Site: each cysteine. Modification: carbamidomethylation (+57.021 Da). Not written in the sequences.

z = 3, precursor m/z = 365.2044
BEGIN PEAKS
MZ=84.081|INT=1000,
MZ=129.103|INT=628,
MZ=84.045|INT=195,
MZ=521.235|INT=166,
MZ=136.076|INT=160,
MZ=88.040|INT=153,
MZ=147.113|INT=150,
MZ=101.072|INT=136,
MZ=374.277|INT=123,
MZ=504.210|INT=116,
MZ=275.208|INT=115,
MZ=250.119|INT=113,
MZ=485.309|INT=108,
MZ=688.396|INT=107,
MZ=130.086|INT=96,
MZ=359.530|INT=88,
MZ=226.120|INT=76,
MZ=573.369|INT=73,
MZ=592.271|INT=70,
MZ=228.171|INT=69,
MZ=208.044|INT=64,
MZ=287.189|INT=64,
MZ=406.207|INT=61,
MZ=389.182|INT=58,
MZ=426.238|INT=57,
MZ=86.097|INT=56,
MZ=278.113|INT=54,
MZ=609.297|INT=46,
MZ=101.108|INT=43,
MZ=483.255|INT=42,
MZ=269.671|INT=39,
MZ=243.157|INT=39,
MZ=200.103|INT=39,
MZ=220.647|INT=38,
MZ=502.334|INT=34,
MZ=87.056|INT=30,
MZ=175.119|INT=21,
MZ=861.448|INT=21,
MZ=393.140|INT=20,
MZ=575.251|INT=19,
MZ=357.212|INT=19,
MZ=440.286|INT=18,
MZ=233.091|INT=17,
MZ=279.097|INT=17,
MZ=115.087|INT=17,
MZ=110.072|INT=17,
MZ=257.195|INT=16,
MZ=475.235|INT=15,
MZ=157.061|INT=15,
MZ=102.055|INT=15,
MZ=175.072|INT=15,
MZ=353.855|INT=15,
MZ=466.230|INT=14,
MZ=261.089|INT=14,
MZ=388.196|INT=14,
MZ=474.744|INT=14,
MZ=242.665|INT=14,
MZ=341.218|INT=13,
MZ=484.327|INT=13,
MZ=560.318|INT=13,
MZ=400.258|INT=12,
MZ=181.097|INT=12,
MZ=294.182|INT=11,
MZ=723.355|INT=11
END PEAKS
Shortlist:
- KNYDAQVKK [very strong, 99%]
Precursor mass error: -1.3 ppm; Intensity explained: 83%; Neutral mass: 1092.591 Da; Order not fixed by the main ion series: none
Matched peaks:
BEGIN PEAKS
MZ=84.081|INT=1000 "immonium K-NH3",
MZ=129.103|INT=628 "y1-H2O",
MZ=84.045|INT=195 "immonium Q-NH3",
MZ=521.235|INT=166 "b4",
MZ=136.076|INT=160 "immonium Y",
MZ=88.040|INT=153 "immonium D",
MZ=147.113|INT=150 "y1",
MZ=101.072|INT=136 "immonium Q",
MZ=374.277|INT=123 "y3",
MZ=504.210|INT=116 "b4-NH3",
MZ=275.208|INT=115 "y2",
MZ=250.119|INT=113 "?",
MZ=485.309|INT=108 "y4-NH3",
MZ=688.396|INT=107 "y6",
MZ=130.086|INT=96 "y1-NH3",
MZ=359.530|INT=88 "prec-NH3^3+",
MZ=226.120|INT=76 "b2-NH3",
MZ=573.369|INT=73 "y5",
MZ=592.271|INT=70 "b5",
MZ=228.171|INT=69 "?",
MZ=208.044|INT=64 "?",
MZ=287.189|INT=64 "y5^2+",
MZ=406.207|INT=61 "b3",
MZ=389.182|INT=58 "b3-NH3",
MZ=426.238|INT=57 "y7^2+",
MZ=86.097|INT=56 "?",
MZ=278.113|INT=54 "?",
MZ=609.297|INT=46 "?",
MZ=101.108|INT=43 "a1",
MZ=483.255|INT=42 "y8^2+",
MZ=269.671|INT=39 "?",
MZ=243.157|INT=39 "y4-NH3^2+",
MZ=200.103|INT=39 "?",
MZ=220.647|INT=38 "?",
MZ=502.334|INT=34 "y4",
MZ=87.056|INT=30 "immonium N",
MZ=175.119|INT=21 "?",
MZ=861.448|INT=21 "?",
MZ=393.140|INT=20 "int NYD",
MZ=575.251|INT=19 "b5-NH3",
MZ=357.212|INT=19 "?",
MZ=440.286|INT=18 "?",
MZ=233.091|INT=17 "?",
MZ=279.097|INT=17 "?",
MZ=115.087|INT=17 "?",
MZ=110.072|INT=17 "?",
MZ=257.195|INT=16 "y2-H2O",
MZ=475.235|INT=15 "?",
MZ=157.061|INT=15 "?",
MZ=102.055|INT=15 "?",
MZ=175.072|INT=15 "?",
MZ=353.855|INT=15 "?",
MZ=466.230|INT=14 "?",
MZ=261.089|INT=14 "?",
MZ=388.196|INT=14 "b3-H2O",
MZ=474.744|INT=14 "y8-NH3^2+",
MZ=242.665|INT=14 "?",
MZ=341.218|INT=13 "?",
MZ=484.327|INT=13 "y4-H2O",
MZ=560.318|INT=13 "?",
MZ=400.258|INT=12 "?",
MZ=181.097|INT=12 "?",
MZ=294.182|INT=11 "?",
MZ=723.355|INT=11 "?"
END PEAKS

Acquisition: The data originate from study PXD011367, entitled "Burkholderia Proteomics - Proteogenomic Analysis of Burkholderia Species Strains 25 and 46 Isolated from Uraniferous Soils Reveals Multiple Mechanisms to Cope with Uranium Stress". Species of origin: Burkholderia sp. H5.7(2011). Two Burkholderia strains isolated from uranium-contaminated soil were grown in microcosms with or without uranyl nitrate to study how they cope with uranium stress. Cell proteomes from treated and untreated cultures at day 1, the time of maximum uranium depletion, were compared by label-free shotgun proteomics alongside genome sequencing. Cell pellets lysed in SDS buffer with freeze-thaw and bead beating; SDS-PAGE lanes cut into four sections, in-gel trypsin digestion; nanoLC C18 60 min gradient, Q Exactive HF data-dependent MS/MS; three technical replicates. Sample details: strain: SRS-46; genome: SAMN08567954; material: cells; treatment: untreated (no uranium); dose: 0 µM uranium; time: 1 day; medium: 4 M medium with 0.04% yeast extract. Proteolytic enzyme: trypsin.